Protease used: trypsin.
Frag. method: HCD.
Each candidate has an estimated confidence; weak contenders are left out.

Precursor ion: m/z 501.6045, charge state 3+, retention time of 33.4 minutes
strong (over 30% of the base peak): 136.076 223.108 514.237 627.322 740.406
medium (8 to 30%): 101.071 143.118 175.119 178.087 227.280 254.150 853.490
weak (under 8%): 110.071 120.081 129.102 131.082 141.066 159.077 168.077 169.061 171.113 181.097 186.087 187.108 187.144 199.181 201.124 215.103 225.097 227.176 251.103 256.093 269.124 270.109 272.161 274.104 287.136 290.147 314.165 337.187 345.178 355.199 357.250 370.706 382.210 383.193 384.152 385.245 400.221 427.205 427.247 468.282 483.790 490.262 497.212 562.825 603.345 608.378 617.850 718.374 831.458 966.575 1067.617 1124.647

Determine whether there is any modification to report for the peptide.
No modification to report.

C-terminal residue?
Arginine (R)

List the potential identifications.
SYQGTLILISHDR
Posterior probability: 0.99
Close rivals: none in contention

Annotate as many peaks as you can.
175.119 = y1, 290.147 = y2, 427.205 = y3, 514.237 = y4, 627.322 = y5, 314.165 = y5²⁺, 740.406 = y6, 370.706 = y6²⁺, 853.490 = y7, 427.247 = y7²⁺, 966.575 = y8, 483.790 = y8²⁺, 1067.617 = y9, 1124.647 = y10, 562.825 = y10²⁺, 251.103 = b2, 497.212 = y4-NH3, 617.850 = y11-H2O²⁺, 223.108 = a2, 131.082 = int. GT-CO, 141.066 = int. GT-H2O, 159.077 = int. GT, 186.087 = int. QG, 199.181 = int. LI-CO, 201.124 = int. IS, 225.097 = int. SH, 227.176 = int. LI, 254.150 = int. GTL-H2O, 269.124 = int. QGT-H2O, 272.161 = int. GTL, 287.136 = int. QGT, 385.245 = int. GTLI, 400.221 = int. QGTL, 101.071 = imm. Q, 110.071 = imm. H, 136.076 = imm. Y

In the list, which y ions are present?
y1, y2, y3, y4, y5, y6, y7, y8, y9 and y10.

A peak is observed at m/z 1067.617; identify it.
m/z 1067.617 corresponds to y9, i.e. the last 9 residues (TLILISHDR), charge 1+.

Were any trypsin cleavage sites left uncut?
There are none.

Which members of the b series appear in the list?
b2.